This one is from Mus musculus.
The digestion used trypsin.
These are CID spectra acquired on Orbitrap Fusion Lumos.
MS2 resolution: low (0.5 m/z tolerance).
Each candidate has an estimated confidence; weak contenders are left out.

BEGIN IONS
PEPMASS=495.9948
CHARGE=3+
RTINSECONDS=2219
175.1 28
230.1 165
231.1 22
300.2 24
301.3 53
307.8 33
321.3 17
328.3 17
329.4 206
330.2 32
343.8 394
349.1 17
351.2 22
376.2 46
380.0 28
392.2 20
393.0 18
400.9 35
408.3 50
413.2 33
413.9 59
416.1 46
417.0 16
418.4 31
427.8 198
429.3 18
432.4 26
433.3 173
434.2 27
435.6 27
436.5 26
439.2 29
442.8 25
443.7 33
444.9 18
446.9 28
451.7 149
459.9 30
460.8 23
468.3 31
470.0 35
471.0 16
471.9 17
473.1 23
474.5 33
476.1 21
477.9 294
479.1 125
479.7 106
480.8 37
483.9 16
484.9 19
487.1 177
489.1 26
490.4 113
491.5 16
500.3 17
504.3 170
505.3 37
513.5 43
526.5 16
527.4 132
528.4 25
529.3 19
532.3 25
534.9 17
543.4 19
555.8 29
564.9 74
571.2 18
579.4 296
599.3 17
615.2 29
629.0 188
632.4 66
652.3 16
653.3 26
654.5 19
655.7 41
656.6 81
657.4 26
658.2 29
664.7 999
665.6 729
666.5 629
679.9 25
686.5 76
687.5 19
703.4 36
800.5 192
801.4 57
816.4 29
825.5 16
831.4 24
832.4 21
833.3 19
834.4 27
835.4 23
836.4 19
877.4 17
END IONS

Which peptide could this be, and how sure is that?
[TMT6plex]-VK[TMT6plex]PAQAGK[TMT6plex]
Posterior probability: 99%
Runners-up: none

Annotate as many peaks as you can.
376.2 y1 +K[TMT6plex], 433.3 y2 +G, 504.3 y3 +A, 632.4 y4 +Q, 703.4 y5 +A, 800.5 y6 +P, 400.9 y6^2, 579.4 y7^2 +K[TMT6plex], 686.5 b2 +[TMT6plex]-VK[TMT6plex], 343.8 b2^2, 427.8 b4^2 +PA, 527.4 b6^2 +QA, 555.8 b7^2 +G, 490.4 p-18^3, 434.2 y2+i, 505.3 y3+i, 687.5 b2+i, 801.4 y6+i

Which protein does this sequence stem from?
Protein-arginine deiminase type-4 (Padi4, Q9Z183), residues 127 to 134.

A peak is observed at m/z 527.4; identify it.
The peak at m/z 527.4 is b6^2: the first 6 residues (VKPAQA), charge 2+.

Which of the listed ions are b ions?
b2, b4, b6 and b7.